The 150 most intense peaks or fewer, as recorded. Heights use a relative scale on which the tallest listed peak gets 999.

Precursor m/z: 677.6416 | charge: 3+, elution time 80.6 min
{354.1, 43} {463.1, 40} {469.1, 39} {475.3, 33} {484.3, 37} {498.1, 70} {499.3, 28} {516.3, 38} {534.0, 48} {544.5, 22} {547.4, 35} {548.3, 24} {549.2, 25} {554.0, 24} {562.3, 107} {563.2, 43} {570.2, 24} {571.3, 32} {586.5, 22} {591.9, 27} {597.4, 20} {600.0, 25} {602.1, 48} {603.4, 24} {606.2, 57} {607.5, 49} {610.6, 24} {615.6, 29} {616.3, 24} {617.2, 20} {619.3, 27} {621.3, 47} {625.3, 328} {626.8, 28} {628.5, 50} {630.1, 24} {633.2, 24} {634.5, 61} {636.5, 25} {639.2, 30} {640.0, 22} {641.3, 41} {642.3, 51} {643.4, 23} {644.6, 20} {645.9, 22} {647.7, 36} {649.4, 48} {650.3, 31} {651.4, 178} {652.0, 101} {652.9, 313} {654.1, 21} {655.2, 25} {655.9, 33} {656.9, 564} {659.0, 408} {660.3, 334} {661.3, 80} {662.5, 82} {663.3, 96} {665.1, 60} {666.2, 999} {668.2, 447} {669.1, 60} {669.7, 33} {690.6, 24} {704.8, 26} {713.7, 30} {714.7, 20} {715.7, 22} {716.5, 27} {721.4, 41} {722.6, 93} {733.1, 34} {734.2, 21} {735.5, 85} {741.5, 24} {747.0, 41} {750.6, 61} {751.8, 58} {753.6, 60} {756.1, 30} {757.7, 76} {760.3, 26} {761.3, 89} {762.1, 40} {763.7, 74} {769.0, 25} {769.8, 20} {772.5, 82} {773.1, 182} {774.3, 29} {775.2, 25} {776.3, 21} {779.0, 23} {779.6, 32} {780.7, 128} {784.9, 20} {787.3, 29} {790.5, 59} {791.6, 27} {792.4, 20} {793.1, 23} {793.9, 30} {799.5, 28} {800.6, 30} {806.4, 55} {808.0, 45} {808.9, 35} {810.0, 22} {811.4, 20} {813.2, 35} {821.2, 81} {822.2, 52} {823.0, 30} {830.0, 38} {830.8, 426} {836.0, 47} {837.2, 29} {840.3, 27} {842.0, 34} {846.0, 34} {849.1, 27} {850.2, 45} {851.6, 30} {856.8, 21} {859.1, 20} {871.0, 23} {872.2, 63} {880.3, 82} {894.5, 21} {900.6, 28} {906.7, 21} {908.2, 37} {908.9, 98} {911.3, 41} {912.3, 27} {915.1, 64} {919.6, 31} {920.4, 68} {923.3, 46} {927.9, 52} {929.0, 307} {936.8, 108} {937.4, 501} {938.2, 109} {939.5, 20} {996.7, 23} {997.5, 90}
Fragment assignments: 475.3 is y4, 562.3 is y5 +S, 937.4 is y8 +FDI, 668.2 is y13(2+), 830.8 is y16(2+) +D[+37.9469]TA, 880.3 is y17(2+) +V, 908.9 is y18(2+) +G, 936.8 is y19(2+) +G, 735.5 is b16(2+), 929.0 is b20(2+), 772.5 is y7-H2O, 563.2 is y5 iso1, 938.2 is y8 iso1
Best match: GTGGVDTAAVGAVFDISNADR with a calcium ion in place of two protons (+37.947 Da) (unlocalised)
P(correct): 90%
Source protein: Creatine kinase M-type (Ckm, P07310) | Residues: 321-341

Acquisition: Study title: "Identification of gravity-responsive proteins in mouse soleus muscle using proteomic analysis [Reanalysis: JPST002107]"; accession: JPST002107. The sample was taken from Mus musculus. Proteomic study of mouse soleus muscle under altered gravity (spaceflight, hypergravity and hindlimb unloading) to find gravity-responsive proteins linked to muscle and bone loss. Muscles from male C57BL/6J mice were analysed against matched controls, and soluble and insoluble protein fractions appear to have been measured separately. The sample: strain: C57BL/6J; material: soleus muscle; treatment: hypergravity. The peptides result from digestion with trypsin. Note that the instrument was LTQ Orbitrap Elite. Fragments were measured at unit resolution, so match them within 0.5 m/z.